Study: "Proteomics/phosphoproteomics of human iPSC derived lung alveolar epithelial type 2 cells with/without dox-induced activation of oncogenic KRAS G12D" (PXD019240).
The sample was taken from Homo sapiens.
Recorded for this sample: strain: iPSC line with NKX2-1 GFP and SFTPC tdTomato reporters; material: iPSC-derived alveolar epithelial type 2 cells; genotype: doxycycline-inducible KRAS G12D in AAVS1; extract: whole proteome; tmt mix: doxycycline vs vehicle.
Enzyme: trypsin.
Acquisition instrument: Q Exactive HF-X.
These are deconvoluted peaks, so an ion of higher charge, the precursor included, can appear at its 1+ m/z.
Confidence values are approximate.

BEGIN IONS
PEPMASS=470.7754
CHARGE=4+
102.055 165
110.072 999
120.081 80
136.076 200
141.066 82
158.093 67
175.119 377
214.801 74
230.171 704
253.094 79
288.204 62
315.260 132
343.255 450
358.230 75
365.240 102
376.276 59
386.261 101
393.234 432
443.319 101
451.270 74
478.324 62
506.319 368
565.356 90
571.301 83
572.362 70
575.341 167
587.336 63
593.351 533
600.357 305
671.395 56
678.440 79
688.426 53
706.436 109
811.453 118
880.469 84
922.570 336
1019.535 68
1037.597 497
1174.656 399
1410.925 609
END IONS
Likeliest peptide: (tmt)-YLSLHDNK(tmt)YIR
ID confidence: 99%
Modifications: a TMT 6/10/11-plex tag on the N-terminus and a TMT 6/10/11-plex tag on K8
Elemental formula: C81[13C]8H140N20[15N]2O22
Monoisotopic mass: 1879.0722 Da
Precursor error: +0.2 ppm
Explained intensity: 68%
Backbone bonds with an ion: 9 of 10
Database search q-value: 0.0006
Protein: WD repeat-containing protein 82 (WDR82, Q6UXN9)
Protein positions: 91-101
Taxon: Homo sapiens
Residues the ladder does not order: N7-K8
Peak annotations:
ion	m/z
y(1)+ +R	175.119
y(2)+ +I	288.204
y(3)+ +Y	451.270
y(5)+ +NK(tmt)	922.570
y(6)+ +D	1037.597
y(7)+ +H	1174.656
b(1)+ +(tmt)-Y	393.234
b(2)+ +L	506.319
b(3)+ +S	593.351
b(4)+ +L	706.436
y(1)-NH3+	158.093
b(3)-H2O+	575.341
b(4)-H2O+	688.426
a(1)+	365.240
a(2)+	478.324
a(3)+	565.356
a(4)+	678.440
int. HD	253.094
int. DNK(tmt)	587.336
imm(H)	110.072
imm(Y)	136.076
tag ion	230.171